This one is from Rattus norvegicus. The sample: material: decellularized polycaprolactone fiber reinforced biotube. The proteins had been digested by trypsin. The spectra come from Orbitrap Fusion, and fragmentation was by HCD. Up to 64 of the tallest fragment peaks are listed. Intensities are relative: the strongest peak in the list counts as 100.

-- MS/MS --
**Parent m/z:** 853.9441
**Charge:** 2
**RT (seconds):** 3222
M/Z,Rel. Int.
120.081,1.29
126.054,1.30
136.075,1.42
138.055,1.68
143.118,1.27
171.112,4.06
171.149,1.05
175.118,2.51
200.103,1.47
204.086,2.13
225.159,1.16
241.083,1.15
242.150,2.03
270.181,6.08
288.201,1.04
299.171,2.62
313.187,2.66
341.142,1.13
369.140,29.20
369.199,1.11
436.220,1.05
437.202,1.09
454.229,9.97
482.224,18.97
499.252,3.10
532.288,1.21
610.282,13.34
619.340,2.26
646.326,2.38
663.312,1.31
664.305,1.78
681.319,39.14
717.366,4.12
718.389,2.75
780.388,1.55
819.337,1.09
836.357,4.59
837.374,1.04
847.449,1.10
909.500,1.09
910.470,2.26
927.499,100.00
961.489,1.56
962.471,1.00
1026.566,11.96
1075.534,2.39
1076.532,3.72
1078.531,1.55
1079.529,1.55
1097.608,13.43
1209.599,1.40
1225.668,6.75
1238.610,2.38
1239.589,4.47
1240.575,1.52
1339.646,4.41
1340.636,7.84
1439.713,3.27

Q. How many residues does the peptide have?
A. 16 residues in total.

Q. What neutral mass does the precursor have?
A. Computed: 1705.874 Da. Method: (m/z − 1.00728) × 2.

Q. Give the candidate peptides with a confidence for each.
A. (pyro)-QEQIQAVPIANSQAAR
Probability correct: 0.99
Other contenders: nothing close

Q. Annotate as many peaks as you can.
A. 143.118 = int AV-CO | 171.112 = int AV | 175.118 = y1 | 200.103 = int QA | 241.083 = b2 | 242.150 = int QI | 299.171 = int QAV | 313.187 = int IQA | 341.142 = a3 | 369.140 = b3 | 454.229 = a4 | 482.224 = b4 | 499.252 = int EQIQ | 532.288 = y5 | 610.282 = b5 | 646.326 = y6 | 663.312 = b6-H2O | 681.319 = b6 | 717.366 = y7 | 780.388 = b7 | 910.470 = y9-NH3 | 927.499 = y9 | 1026.566 = y10 | 1097.608 = y11 | 1225.668 = y12

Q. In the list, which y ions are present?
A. y1, y5, y6, y7, y9, y10, y11 and y12.

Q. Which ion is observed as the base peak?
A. At m/z 927.499: y9, corresponding to the last 9 residues (PIANSQAAR), charge 1+.

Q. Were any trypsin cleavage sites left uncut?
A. There are none.